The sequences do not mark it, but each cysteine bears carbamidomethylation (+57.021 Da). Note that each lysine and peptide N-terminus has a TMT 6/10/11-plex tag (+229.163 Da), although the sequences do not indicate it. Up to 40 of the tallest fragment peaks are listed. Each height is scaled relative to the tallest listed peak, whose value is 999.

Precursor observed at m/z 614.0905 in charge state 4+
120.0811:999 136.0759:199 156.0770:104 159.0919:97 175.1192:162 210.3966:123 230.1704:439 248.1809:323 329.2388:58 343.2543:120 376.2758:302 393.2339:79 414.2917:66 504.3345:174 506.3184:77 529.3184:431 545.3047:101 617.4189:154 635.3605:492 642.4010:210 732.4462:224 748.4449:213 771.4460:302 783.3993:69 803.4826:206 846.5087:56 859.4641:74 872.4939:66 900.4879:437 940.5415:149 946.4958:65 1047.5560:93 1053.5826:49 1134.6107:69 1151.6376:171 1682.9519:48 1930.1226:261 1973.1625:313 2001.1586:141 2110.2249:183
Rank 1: LADLEEFIAAPNHADIQK
Confidence in the match: 99%
Mass error: -1.6 ppm
Explained intensity: 58%
Bonds covered: 14 of 17
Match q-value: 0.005
Labelled peaks:
F immonium 120.08
cleaved tag 230.17
b1 343.25
y1 376.28
b2 414.29
y2 504.33
b3 529.32
y3 617.42
b4 642.40
y4 732.45
b5 771.45
y5 803.48
a6 872.49
b6 900.49
y6 940.54
b7 1047.56
y8-17 1134.61
y8 1151.64

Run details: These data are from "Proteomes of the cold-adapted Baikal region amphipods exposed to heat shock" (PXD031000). The sample: organism: Gammarus lacustris; material: whole body; mixed conditions: heat shock (24.6 °C, 24 h), control 6 °C before and after exposition, pooled reference. Protease used: trypsin. Instrument | Q Exactive. Note that fragments of known charge are reported as if singly charged.